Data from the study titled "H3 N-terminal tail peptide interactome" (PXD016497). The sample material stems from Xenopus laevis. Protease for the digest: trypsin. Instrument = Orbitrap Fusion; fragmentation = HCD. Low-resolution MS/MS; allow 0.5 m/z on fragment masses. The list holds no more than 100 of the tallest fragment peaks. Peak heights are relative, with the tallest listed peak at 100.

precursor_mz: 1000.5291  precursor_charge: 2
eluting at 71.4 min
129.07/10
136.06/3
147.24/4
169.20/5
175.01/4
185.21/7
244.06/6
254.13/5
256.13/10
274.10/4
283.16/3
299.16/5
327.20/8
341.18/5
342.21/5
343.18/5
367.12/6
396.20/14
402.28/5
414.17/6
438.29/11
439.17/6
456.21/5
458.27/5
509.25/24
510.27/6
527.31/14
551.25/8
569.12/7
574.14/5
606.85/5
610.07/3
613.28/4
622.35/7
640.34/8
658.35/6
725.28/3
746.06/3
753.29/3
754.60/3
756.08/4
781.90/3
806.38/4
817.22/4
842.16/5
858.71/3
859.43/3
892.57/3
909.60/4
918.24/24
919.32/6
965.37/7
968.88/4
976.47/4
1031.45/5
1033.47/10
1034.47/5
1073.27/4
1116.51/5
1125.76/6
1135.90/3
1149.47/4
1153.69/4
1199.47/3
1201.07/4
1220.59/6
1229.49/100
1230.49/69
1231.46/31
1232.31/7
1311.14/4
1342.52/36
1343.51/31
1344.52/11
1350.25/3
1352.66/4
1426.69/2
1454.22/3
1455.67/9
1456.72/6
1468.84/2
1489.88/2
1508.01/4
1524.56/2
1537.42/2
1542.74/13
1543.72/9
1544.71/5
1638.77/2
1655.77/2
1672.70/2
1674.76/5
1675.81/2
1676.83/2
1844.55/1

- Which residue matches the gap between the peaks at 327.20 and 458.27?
  The gap comes to 131.07. The residue that fits is methionine (M), residue mass 131.04.

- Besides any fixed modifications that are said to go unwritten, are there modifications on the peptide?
  Negative.

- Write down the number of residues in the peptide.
  Length: 19 residues.

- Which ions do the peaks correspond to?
  y1 175.01
b2 185.21
b3 256.13
a4 299.16
b4 327.20
y3 402.28
y4-NH3 456.21
b5 458.27
b6-H2O 527.31
y5 574.14
b7-H2O 640.34
b7 658.35
b8-H2O 753.29
y8 918.24
y8 13C 919.32
y9 1033.47
y9 13C 1034.47
y11 1229.49
y11 13C 1230.49
y12 1342.52
y12 13C 1343.51
b14 1426.69
y13 1455.67
y13 13C 1456.72
y14 1542.74
y14 13C 1543.72
y15-H2O 1655.77

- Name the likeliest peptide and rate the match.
    LAAAMSILPVDSQETAVQR 99%

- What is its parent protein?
  Protein transport protein Sec31A (XELAEV_18037117mg, A0A974CBZ2), residues 762 to 780; it is shared, with other genes numbering 1.

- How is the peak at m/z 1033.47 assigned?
  Peak at m/z 1033.47, assigned y9: the last 9 residues (DSQETAVQR), charge 1+.